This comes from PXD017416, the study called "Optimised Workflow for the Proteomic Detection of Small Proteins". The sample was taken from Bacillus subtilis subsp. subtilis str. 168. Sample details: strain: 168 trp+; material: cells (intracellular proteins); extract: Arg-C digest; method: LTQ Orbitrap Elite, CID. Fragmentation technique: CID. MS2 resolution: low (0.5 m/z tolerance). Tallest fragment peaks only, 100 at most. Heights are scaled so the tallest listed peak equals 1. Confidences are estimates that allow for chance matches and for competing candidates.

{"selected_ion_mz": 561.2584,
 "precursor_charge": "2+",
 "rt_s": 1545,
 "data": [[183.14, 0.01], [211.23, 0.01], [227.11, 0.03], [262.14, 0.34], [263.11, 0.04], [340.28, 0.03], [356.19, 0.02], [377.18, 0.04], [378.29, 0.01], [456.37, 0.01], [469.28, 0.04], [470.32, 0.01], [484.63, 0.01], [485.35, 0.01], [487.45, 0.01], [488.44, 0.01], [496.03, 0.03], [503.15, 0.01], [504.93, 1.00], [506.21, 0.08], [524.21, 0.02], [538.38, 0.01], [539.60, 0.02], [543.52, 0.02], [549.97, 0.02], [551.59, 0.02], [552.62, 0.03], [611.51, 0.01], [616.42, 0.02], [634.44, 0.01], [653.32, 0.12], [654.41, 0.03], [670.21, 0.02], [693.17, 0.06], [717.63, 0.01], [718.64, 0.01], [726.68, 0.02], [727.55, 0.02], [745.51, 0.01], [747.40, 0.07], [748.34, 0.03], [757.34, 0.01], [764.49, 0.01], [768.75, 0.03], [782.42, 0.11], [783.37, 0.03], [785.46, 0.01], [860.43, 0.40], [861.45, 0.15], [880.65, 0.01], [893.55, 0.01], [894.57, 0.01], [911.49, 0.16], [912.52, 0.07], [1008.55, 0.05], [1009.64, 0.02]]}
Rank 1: LPEEFEDSR
Estimated confidence: very high, 99%
Mods: none
Chemical formula: C48H72N12O19
Theoretical neutral mass: 1120.5037 Da
Precursor error: -1.3 ppm
Matched intensity: 78%
Protein match: ATP phosphoribosyltransferase (hisG, O34520)
Location: 29-37
Taxon: Bacillus subtilis
Fragment ions: 262.14: y2 | 377.18: y3 | 506.21: y4 | 653.32: y5 | 782.42: y6 | 911.49: y7 | 1008.55: y8 | 504.93: y8^2 | 340.28: b3 | 469.28: b4 | 616.42: b5 | 860.43: b7 | 378.29: y3 13C | 470.32: b4 13C | 654.41: y5 13C | 783.37: y6 13C | 861.45: b7 13C | 912.52: y7 13C | 1009.64: y8 13C